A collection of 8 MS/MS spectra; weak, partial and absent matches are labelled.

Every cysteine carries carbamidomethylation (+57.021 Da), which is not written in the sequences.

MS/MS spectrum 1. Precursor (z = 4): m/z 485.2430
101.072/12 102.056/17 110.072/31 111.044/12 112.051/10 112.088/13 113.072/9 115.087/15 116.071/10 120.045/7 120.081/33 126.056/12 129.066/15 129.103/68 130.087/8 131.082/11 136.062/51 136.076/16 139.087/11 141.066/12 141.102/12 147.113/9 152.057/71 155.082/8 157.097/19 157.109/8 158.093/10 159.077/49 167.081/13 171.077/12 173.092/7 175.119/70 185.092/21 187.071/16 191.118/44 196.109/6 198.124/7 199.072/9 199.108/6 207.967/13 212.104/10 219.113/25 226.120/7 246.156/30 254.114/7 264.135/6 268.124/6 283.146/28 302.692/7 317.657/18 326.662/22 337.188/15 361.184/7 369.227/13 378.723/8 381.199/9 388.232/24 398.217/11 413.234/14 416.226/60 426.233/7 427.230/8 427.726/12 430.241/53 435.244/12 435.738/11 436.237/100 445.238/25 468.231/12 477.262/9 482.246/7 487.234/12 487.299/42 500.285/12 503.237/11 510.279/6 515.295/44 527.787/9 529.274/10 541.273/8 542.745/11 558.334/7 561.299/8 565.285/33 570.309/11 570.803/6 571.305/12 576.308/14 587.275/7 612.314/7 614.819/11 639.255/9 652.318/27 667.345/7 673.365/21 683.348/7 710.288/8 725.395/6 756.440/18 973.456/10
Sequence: RTSAVPSSTGAS[+79.9663]PTKPSAR, near certain
Mods: phosphorylation on S12; Monoisotopic mass: 1936.9368 Da; Precursor mass error: +3.2 ppm; Intensity explained: 26%; Residues whose order the peaks leave open: R1-A4, P6-S12, P13-T14, P16-S17
Marked peaks:
112.088 → Imm-R-NH3
157.109 → y1-H2O
158.093 → y1-NH3
175.119 → y1
246.156 → y2
378.723 → y7++
388.232 → a4
398.217 → b4-H2O
413.234 → y8-H3PO4++
416.226 → b4
430.241 → y4
477.262 → y10-H3PO4++
487.299 → a5
515.295 → b5
527.787 → y11-H3PO4++
558.334 → y5
571.305 → y12-H3PO4++
614.819 → y13-H3PO4++
756.440 → y7

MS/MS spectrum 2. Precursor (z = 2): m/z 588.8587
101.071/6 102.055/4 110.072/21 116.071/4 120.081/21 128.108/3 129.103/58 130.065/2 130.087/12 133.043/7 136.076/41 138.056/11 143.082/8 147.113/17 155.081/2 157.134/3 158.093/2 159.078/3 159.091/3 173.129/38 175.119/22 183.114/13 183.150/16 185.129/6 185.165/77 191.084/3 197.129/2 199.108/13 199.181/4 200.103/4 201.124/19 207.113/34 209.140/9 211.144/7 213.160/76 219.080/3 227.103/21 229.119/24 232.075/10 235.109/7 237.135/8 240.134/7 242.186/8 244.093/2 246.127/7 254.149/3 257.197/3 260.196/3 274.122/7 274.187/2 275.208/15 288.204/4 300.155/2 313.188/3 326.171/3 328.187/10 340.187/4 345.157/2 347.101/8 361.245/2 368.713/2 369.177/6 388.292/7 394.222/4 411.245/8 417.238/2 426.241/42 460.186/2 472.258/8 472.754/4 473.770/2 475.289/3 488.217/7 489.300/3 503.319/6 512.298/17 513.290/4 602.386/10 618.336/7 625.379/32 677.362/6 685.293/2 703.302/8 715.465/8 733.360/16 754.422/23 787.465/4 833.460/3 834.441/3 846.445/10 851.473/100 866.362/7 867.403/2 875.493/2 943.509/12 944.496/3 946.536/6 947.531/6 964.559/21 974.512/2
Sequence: VILPELTHVR, near certain
Mods: none; Monoisotopic mass: 1175.7026 Da; Precursor mass error: +0.2 ppm; Intensity explained: 48%; Residues whose order the peaks leave open: V1-I2
Marked peaks:
102.055 → Imm-E
110.072 → Imm-H
158.093 → y1-NH3
175.119 → y1
183.150 → int. LP-CO
185.165 → a2
199.108 → int. PE-CO
209.140 → int. HV-CO
211.144 → int. LP
213.160 → b2
227.103 → int. PE
237.135 → int. HV
274.187 → y2
340.187 → int. LPE
368.713 → y6-H2O++
394.222 → y3-NH3
411.245 → y3
417.238 → y7-H2O++
426.241 → y7++
512.298 → y4
625.379 → y5
677.362 → int. PELTHV
754.422 → y6
833.460 → y7-H2O
834.441 → y7-NH3
851.473 → y7
947.531 → y8-NH3
964.559 → y8

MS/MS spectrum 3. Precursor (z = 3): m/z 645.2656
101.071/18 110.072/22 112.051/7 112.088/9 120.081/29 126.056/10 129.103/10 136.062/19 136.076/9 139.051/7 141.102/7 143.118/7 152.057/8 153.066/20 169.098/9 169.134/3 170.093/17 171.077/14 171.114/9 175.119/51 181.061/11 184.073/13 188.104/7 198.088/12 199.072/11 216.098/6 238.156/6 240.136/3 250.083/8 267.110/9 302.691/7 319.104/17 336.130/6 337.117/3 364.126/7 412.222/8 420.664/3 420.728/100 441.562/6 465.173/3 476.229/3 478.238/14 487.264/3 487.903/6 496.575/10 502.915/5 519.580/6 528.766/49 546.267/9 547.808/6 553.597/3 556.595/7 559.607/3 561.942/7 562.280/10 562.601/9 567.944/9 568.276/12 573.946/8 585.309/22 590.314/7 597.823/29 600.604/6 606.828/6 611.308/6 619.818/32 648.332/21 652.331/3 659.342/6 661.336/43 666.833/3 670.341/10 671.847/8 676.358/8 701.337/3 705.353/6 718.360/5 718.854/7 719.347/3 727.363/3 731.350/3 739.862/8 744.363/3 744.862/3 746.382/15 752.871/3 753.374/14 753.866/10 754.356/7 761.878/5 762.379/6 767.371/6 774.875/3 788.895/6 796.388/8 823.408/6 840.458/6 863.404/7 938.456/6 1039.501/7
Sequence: QSS[+79.9663]NTS[+79.9663]LTDFNTFRR, very likely
Mods: phosphorylation on S3 and phosphorylation on S6; Monoisotopic mass: 1932.7768 Da; Precursor mass error: -1.0 ppm; Intensity explained: 36%; Residues whose order the peaks leave open: Q1-S2, S3-S6, F10-R14
Marked peaks:
101.071 → a1
112.088 → Imm-R-NH3
120.081 → Imm-F
175.119 → y1
188.104 → a2
198.088 → b2-H2O
199.072 → b2-NH3
216.098 → b2
420.728 → y6++
478.238 → y7++
528.766 → y8++
585.309 → y9++
619.818 → y10-H3PO4++
670.341 → y11-H3PO4++
676.358 → y5-NH3
727.363 → y12-H3PO4++
938.456 → y7-NH3
1039.501 → y8-NH3

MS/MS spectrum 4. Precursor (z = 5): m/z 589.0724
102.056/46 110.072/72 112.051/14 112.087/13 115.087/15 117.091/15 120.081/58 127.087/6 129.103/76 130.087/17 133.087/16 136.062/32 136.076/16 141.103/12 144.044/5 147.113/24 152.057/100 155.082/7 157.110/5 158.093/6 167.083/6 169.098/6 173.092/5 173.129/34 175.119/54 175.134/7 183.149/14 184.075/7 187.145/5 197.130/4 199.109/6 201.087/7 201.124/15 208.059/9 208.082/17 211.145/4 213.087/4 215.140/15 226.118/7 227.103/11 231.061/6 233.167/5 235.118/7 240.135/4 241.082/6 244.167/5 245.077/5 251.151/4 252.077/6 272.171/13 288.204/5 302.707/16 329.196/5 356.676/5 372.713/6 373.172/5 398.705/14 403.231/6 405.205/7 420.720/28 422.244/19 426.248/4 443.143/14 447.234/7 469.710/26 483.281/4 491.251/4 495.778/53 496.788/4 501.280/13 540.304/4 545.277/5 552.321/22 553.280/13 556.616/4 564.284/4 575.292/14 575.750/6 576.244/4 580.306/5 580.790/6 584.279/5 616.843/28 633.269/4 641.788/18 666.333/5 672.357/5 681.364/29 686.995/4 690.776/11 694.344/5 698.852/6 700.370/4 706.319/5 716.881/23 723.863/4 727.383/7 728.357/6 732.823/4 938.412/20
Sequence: RRTS[+79.9663]IEDPDDDEAEEIFVSRPTGAR, likely; or RRT[+79.9663]SIEDPDDDEAEEIFVSRPTGAR, long shot
Localization is not certain.
Marked peaks, assuming the first:
102.056 → Imm-E
112.087 → Imm-R-NH3
120.081 → Imm-F
157.110 → b2++
158.093 → y1-NH3
175.119 → y1
329.196 → y6++
372.713 → y7++
420.720 → b7-H3PO4++
422.244 → y8++
443.143 → int. DPDD
469.710 → b7++
483.281 → b4-H3PO4
495.778 → y9++
501.280 → y5
552.321 → y10++
575.750 → b9++
584.279 → b10-H3PO4++
616.843 → y11++
633.269 → b10++
641.788 → b11-H3PO4++
672.357 → y12-H2O++
681.364 → y12++
690.776 → b11++
694.344 → b5
706.319 → b12-H3PO4++
716.881 → y13++
727.383 → y7-NH3
938.412 → b7

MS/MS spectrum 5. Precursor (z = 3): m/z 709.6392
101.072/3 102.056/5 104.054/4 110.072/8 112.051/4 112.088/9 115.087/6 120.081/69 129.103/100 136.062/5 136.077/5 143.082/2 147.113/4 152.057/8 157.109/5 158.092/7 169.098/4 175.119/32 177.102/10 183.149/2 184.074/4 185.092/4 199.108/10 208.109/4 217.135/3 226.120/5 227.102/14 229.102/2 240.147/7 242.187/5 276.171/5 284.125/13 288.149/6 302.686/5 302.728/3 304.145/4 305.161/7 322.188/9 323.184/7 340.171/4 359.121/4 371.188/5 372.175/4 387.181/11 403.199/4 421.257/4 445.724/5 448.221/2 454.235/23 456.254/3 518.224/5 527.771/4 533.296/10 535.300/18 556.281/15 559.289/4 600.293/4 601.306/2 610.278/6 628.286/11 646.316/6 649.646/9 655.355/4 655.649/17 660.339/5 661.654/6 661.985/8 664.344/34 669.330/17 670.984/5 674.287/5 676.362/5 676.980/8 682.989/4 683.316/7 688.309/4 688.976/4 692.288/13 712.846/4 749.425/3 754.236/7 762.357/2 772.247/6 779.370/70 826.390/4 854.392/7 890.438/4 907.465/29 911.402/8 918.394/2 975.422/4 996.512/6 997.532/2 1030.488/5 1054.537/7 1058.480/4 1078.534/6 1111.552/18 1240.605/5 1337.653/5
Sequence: RMT[+79.9663]M[+15.9949]SSPEGFKDENVFR, likely; or RMTM[+15.9949]S[+79.9663]SPEGFKDENVFR, long shot; or RM[+15.9949]TMS[+79.9663]SPEGFKDENVFR, long shot
Localization is not certain.
Marked peaks, assuming the first:
102.056 → Imm-E
104.054 → Imm-M
112.088 → Imm-R-NH3
120.081 → Imm-F
157.109 → y1-H2O
158.092 → y1-NH3
175.119 → y1
185.092 → int. SP
199.108 → int. PE-CO
227.102 → int. PE
276.171 → int. FK
284.125 → int. PEG
288.149 → b2
305.161 → y2-NH3
322.188 → y2
359.121 → int. DEN
371.188 → b3-H3PO4
421.257 → y3
445.724 → y7-NH3++
448.221 → int. GFKD
454.235 → y7++
518.224 → b4-H3PO4
527.771 → y8++
535.300 → y4
556.281 → y9++
559.289 → int. PEGFK
664.344 → y5
669.330 → y11++
676.980 → prec-H3PO4+++
688.309 → prec-CH4SO+++
692.288 → b6-H3PO4
712.846 → y12++
772.247 → b6-H2O
779.370 → y6
890.438 → y7-NH3
907.465 → y7
1054.537 → y8
1111.552 → y9
1240.605 → y10
1337.653 → y11

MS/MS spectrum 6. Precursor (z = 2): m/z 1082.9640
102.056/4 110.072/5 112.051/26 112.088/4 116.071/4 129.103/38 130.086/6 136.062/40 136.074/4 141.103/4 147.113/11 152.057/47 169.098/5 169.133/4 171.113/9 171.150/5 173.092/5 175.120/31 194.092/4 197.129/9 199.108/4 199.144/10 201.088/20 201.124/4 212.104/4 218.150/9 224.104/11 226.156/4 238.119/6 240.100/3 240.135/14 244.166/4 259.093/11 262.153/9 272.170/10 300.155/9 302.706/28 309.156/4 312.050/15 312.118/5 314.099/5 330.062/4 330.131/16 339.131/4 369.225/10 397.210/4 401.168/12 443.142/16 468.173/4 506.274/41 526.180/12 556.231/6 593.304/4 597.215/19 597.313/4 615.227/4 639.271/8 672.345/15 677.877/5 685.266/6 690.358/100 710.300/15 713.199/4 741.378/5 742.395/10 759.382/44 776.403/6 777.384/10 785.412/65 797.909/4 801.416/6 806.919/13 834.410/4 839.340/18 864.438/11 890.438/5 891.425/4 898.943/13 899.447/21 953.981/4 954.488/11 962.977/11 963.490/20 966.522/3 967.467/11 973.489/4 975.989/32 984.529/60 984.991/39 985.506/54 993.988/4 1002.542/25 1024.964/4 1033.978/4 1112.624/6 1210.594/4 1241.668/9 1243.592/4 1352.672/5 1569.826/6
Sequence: ATS[+79.9663]DEEIEKPKS[+79.9663]PSPFSR, very likely
Mods: phosphorylation on S3 and phosphorylation on S12; Monoisotopic mass: 2163.9127 Da; Precursor mass error: +0.4 ppm; Intensity explained: 31%; Residues whose order the peaks leave open: A1-T2, S3-E6, I7-E8, K9-S12, P15-F16
Marked peaks:
102.056 → Imm-E
112.088 → Imm-R-NH3
173.092 → b2
175.120 → y1
262.153 → y2
506.274 → y4
593.304 → y5
615.227 → b6-H3PO4
672.345 → y6-H2O
677.877 → y12-H3PO4++
690.358 → y6
713.199 → b6
742.395 → y13-H3PO4++
759.382 → y7-H3PO4
806.919 → y14-H3PO4++
839.340 → y7-H2O
864.438 → y15-H3PO4++
984.529 → y9-H3PO4
1033.978 → prec-H3PO4++
1112.624 → y10-H3PO4
1210.594 → y10
1241.668 → y11-H3PO4

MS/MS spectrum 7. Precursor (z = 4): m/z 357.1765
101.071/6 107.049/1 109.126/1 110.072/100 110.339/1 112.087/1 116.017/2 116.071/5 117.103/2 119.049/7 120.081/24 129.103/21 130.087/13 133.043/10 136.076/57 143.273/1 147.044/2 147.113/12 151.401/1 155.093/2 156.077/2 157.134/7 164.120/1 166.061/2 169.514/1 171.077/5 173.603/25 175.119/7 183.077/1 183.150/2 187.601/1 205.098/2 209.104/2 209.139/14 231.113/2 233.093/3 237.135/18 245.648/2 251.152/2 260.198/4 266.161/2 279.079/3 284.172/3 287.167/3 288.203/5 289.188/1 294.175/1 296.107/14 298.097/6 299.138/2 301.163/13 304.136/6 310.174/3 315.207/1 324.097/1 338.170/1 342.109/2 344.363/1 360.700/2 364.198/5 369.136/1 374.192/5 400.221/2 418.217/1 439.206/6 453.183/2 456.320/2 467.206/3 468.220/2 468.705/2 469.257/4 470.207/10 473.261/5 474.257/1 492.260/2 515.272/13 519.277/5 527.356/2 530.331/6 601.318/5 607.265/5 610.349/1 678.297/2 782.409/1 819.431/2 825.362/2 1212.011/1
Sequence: HVHVQFAHCYK, near certain
Mods: only the fixed ones; Monoisotopic mass: 1424.6772 Da; Precursor mass error: -0.2 ppm; Intensity explained: 64%; Residues whose order the peaks leave open: H1-V2
Marked peaks:
101.071 → Imm-Q
110.072 → Imm-H
120.081 → Imm-F
129.103 → y1-H2O
130.087 → y1-NH3
133.043 → Imm-C(cam)
136.076 → Imm-Y
147.113 → y1
187.601 → b3++
209.104 → int. AH
209.139 → a2
237.135 → b2
298.097 → int. HC
301.163 → b5++
304.136 → y4++
310.174 → y2
369.136 → int. AHC
374.192 → b3
453.183 → y3-NH3
468.705 → y7-NH3++
470.207 → y3
473.261 → b4
601.318 → b5
607.265 → y4
678.297 → y5
819.431 → b7
825.362 → y6

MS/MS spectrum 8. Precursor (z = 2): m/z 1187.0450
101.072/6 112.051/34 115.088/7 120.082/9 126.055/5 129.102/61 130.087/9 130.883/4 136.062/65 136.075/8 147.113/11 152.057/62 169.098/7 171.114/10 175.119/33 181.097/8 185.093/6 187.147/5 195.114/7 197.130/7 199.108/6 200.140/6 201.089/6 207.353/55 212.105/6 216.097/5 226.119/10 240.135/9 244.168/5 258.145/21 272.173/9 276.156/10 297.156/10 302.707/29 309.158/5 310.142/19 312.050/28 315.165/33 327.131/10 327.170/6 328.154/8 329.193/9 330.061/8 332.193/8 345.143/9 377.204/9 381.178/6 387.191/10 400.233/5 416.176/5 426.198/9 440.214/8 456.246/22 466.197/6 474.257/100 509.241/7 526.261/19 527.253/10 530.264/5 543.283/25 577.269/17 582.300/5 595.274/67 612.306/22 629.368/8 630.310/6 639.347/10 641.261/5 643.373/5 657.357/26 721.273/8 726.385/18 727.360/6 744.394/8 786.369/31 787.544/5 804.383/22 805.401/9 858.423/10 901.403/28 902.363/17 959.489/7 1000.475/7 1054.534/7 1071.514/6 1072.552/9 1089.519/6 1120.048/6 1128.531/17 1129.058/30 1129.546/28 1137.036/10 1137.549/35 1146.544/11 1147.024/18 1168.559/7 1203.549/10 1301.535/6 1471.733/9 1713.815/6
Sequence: KADQTLSNTLGGAVDSSSS[+79.9663]PTEK, very likely
Mods: phosphorylation on S19; Monoisotopic mass: 2372.0744 Da; Precursor mass error: +0.4 ppm; Intensity explained: 41%; Residues whose order the peaks leave open: K1-A2, Q4-L6, G11-D15
Marked peaks:
101.072 → Imm-Q
129.102 → y1-H2O
130.087 → y1-NH3
147.113 → y1
200.140 → b2
258.145 → y2-H2O
276.156 → y2
297.156 → b3-H2O
310.142 → int. PTE-H2O
315.165 → b3
327.131 → int. DQT-H2O
328.154 → int. PTE
345.143 → int. DQT
377.204 → y3
416.176 → int. ADQT
426.198 → b4-NH3
456.246 → y4-H2O
474.257 → y4
526.261 → b5-H2O
527.253 → b5-NH3
543.283 → y5-H3PO4
629.368 → a6
630.310 → y6-H3PO4
639.347 → b6-H2O
641.261 → y5
657.357 → b6
726.385 → b7-H2O
727.360 → b7-NH3
744.394 → b7
804.383 → y8-H3PO4
858.423 → b8
902.363 → y8
959.489 → b9
1000.475 → b21-H3PO4++
1054.534 → b10-H2O
1072.552 → b10
1089.519 → y11-H3PO4
1146.544 → y12-H3PO4
1203.549 → y13-H3PO4
1301.535 → y13
1471.733 → b15

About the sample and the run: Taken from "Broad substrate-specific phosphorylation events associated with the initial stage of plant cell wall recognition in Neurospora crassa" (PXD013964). Sample: Neurospora crassa. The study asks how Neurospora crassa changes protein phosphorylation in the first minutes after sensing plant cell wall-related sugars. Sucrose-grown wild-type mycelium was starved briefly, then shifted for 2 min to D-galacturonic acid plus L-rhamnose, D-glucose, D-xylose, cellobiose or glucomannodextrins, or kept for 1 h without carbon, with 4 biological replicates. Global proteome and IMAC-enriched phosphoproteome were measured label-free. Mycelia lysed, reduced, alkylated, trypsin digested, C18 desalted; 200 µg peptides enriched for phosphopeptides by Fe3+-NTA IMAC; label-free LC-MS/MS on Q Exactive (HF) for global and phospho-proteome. Protease: trypsin.